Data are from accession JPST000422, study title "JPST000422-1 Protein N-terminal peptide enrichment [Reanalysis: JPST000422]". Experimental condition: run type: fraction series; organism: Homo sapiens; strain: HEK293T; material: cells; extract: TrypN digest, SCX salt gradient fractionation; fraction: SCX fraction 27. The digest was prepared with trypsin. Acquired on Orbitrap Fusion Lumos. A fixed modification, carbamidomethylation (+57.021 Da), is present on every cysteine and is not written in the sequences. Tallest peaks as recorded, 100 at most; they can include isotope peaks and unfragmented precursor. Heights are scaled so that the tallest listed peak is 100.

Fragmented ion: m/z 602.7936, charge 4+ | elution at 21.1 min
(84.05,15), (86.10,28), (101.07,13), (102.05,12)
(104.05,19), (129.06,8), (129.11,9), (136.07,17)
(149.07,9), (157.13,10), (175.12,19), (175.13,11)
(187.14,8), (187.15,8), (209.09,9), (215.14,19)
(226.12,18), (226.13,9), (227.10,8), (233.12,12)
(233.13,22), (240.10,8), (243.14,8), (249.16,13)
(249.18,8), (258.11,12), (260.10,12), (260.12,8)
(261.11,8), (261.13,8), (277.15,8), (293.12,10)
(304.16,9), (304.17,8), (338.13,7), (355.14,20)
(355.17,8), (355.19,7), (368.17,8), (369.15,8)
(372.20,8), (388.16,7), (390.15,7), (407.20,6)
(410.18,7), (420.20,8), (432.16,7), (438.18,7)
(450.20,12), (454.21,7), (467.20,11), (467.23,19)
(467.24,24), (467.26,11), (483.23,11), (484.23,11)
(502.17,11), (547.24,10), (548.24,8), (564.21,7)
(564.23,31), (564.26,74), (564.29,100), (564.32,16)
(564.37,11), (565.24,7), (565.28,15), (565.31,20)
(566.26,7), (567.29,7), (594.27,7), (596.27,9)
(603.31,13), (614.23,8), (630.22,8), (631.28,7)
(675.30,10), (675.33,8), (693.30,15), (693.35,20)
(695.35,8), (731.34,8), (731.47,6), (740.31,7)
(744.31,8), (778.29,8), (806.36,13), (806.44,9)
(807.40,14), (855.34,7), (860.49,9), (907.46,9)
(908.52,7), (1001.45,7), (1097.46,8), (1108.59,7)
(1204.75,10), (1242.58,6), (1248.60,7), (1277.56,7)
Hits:
1. MQQENM[+15.9949]KPQEQLTLEPYER 85%
2. M[+15.9949]QQENMKPQEQLTLEPYER 15%
Localization is not certain.
Calculated mass: 2407.1148 Da
Matched intensity: 28%
Bond coverage: 11 of 18
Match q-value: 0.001
What each peak is, taking the likeliest candidate: Imm-L/I (86.10) | Imm-Q (101.07) | Imm-E (102.05) | Imm-M (104.05) | y1 (175.12) | b2 (260.10) | y2 (304.16) | b3 (388.16) | y3-NH3 (450.20) | y7++ (454.21) | y3 (467.23) | y4-NH3 (547.24) | y4 (564.29) | b9++ (566.26) | b5-NH3 (614.23) | b5 (631.28) | y5-H2O (675.30) | y5 (693.30) | b6 (778.29) | y13-NH3++ (807.40) | y7 (907.46)